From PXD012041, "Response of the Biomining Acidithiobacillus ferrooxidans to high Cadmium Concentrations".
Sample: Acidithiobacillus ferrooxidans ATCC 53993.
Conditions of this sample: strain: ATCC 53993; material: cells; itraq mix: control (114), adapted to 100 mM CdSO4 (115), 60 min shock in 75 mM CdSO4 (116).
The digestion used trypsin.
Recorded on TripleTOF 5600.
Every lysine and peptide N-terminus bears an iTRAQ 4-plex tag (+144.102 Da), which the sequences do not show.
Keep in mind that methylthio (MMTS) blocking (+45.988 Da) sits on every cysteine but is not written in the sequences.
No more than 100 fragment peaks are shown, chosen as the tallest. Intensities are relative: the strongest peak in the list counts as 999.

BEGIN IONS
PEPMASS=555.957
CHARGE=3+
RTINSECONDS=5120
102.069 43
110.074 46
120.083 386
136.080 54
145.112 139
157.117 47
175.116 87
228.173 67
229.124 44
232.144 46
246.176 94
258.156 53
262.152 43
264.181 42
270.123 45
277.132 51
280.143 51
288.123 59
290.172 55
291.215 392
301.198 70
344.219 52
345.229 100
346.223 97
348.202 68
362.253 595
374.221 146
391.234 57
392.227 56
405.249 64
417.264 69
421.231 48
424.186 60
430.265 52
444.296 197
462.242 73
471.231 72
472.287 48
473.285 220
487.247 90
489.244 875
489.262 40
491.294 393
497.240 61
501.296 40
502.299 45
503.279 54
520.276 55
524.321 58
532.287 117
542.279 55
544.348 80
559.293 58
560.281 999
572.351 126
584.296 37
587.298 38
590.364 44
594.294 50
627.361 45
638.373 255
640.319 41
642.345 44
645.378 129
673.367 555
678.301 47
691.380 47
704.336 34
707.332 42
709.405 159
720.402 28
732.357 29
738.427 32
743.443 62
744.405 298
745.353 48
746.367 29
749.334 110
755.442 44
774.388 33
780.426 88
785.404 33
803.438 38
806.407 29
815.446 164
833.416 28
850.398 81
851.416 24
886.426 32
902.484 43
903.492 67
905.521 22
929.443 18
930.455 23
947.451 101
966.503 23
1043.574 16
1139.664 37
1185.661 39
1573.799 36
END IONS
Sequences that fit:
1) SLVQFPTATDAESR (0.90)
Modified residues: only the fixed ones
Molecular formula: C69[13C]3H116N19[15N]O25
Theoretical neutral mass: 1664.8491 Da
Intensity explained: 13%
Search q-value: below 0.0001
Organism: Acidithiobacillus ferrooxidans
Neutral mass: 1664.849 Da
Fragment annotation:
- 120.083: immonium F
- 444.296: b3
- 572.351: b4
- 749.334: y7
- 947.451: y9
- 345.229: b2
- 175.116: y1
- 850.398: y8
- 678.301: y6
- 232.144: b1
- 262.152: y2
- 929.443: y9-18